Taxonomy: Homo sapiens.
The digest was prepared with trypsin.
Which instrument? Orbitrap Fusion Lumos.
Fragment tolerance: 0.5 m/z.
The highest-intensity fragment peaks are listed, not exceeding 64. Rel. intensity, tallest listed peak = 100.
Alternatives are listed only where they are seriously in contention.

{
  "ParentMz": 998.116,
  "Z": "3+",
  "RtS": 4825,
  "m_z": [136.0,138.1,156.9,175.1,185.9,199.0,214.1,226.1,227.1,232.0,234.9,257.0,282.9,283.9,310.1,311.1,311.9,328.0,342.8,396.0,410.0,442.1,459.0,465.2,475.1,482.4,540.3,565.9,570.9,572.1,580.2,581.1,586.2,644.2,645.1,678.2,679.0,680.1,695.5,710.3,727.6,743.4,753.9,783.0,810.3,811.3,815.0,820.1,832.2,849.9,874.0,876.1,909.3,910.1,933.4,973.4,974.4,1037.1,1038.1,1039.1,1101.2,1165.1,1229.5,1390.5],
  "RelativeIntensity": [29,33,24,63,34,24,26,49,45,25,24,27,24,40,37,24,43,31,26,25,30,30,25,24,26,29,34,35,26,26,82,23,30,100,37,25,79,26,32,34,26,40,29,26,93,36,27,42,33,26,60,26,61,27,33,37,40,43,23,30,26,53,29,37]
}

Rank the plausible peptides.
SGSSGPETFNVGSM[Oxidation]PSPQQQVMVGQM[Oxidation]HR [98%]

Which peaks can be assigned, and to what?
y5 644.2; y1 175.1; y2 311.9; y14(2+) 820.1; y6 743.4; y5 M+1 645.1; y8 973.4; b9-H2O 832.2; y10 1229.5; y9 1101.2; b3-H2O 214.1; b3 232.0; y3 459.0; b14(2+) 678.2; y1-H2O or y2(2+) 156.9

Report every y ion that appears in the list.
y1, y2, y3, y5, y6, y8, y9, y10 and y14.